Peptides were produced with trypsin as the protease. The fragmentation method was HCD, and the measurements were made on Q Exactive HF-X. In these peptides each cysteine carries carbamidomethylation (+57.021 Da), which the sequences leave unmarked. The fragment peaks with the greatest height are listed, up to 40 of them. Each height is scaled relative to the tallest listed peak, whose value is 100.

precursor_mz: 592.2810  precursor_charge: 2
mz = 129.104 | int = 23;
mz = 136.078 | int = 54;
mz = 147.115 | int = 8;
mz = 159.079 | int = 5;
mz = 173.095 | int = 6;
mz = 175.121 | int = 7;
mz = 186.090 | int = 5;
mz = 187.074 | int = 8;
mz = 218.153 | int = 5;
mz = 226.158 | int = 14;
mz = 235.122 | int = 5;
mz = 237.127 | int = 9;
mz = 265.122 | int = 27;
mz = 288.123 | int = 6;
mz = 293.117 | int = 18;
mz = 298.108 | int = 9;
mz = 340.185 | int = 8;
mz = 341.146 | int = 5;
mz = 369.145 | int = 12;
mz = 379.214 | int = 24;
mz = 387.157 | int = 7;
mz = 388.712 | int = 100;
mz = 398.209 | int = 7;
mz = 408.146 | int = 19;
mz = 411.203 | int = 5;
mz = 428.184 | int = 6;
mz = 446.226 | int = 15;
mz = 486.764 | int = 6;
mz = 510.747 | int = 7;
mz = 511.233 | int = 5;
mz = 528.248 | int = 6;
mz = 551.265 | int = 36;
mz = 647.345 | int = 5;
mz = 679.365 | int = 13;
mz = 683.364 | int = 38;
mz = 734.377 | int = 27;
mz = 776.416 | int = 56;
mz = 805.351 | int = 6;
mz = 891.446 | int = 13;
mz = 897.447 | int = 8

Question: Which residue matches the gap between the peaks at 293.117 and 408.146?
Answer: It works out to 115.029, which fits aspartate (D) (residue mass 115.027).

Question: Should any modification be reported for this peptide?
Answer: Modifications to report: none.

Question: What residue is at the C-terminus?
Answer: It is arginine (R).

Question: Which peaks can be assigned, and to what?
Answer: immonium Y at 136.078, y1 at 175.121, internal PK at 226.158, a2 at 265.122, b2 at 293.117, y6^2+ at 340.185, y3 at 379.214, y7^2+ at 388.712, internal DPKG at 398.209, b3 at 408.146, y8^2+ at 446.226, y9^2+ at 510.747, y5 at 551.265, y6 at 679.365, y7 at 776.416, b7 at 805.351, y8 at 891.446

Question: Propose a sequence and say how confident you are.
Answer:
#1 YEDPKGDFGR, 0.99

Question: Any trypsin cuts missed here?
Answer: 1 left uncut: after K5.

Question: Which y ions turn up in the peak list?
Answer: y1, y3, y5, y6, y7, y8 and y9.

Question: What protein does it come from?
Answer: Putative teichoic acid-peptidoglycan tethering enzyme with transcription regulator domain (BTBSAS_60086, A0A2X0QNQ0, Brochothrix thermosphacta), residues 206 to 215 (shared; other genes: 1).